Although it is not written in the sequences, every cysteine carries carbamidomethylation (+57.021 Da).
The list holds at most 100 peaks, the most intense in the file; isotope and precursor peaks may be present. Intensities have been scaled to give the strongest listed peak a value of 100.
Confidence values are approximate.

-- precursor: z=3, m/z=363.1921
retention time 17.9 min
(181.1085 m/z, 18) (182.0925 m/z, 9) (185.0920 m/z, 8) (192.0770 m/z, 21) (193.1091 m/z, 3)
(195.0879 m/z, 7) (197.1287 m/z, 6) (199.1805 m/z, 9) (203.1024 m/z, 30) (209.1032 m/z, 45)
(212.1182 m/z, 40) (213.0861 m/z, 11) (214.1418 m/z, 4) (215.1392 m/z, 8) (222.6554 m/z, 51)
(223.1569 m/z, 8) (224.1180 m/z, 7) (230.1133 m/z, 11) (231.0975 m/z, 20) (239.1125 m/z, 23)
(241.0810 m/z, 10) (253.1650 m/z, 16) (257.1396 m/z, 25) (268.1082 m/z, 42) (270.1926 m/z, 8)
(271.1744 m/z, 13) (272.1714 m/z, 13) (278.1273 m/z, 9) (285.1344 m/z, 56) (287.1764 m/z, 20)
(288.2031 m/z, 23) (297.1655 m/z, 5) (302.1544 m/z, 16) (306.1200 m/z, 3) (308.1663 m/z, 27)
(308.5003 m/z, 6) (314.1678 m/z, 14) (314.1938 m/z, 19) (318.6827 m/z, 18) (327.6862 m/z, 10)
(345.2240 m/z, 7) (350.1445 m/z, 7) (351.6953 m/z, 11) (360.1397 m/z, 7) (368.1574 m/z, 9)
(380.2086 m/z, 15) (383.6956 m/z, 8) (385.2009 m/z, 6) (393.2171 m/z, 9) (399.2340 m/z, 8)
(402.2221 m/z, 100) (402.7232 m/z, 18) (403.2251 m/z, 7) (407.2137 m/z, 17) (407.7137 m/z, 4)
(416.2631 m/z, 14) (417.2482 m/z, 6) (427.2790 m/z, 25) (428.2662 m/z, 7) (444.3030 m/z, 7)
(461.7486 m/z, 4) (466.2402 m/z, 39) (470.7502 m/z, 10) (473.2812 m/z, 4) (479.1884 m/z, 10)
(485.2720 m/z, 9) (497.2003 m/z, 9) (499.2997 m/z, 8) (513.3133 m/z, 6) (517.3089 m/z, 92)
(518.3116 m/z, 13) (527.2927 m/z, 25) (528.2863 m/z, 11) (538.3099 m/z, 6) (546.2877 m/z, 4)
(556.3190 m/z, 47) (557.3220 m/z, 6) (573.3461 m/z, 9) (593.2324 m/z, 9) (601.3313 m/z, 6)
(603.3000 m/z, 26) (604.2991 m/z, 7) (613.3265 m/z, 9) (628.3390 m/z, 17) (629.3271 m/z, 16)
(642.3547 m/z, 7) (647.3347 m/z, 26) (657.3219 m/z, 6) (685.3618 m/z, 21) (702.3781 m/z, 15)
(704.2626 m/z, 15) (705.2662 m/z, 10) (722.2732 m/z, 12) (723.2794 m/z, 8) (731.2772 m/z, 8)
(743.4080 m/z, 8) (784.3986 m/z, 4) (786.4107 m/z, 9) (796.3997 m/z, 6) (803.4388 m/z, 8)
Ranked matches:
1. FHTEELRR (confident, 99%)
Elemental formula: C47H74N16O14
Precursor error: -2.4 ppm
Source protein: Eukaryotic peptide chain release factor subunit 1 (LMXM_27_1710, E9AZ73)
Position in protein: 133-140
Organism: Leishmania mexicana
Assigned peaks:
214.14 y3-NH3^2
222.66 y3^2
223.16 y3^2 M+1
257.14 a2
285.13 b2
287.18 y4^2
314.17 y7^3
314.19 y2-NH3
350.14 internal HTE-H2O
351.70 y5^2
360.14 internal TEE
368.16 internal HTE
393.22 y6-H2O^2
399.23 internal ELR
402.22 y6^2
402.72 y6^2 M+1
403.23 y6^2 M+2
427.28 y3-NH3
444.30 y3
461.75 y7-H2O^2
470.75 y7^2
497.20 internal HTEE
556.32 y4-NH3
557.32 y4-NH3 M+1
573.35 y4
685.36 y5-NH3
786.41 y6-NH3
803.44 y6

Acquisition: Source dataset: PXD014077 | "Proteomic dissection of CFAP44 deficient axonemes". The sample originates from Leishmania mexicana MHOM/GT/2001/U1103. The sample: strain: MHOM/GT/2001/U1103 Cas9 T7; material: flagellar skeletons (axonemes) of promastigotes; genotype: parental (Cas9 T7); extract: detergent- and salt-insoluble flagellar skeleton fraction. The proteins had been digested by trypsin. The fragmentation method was HCD, and the measurements were made on Q Exactive.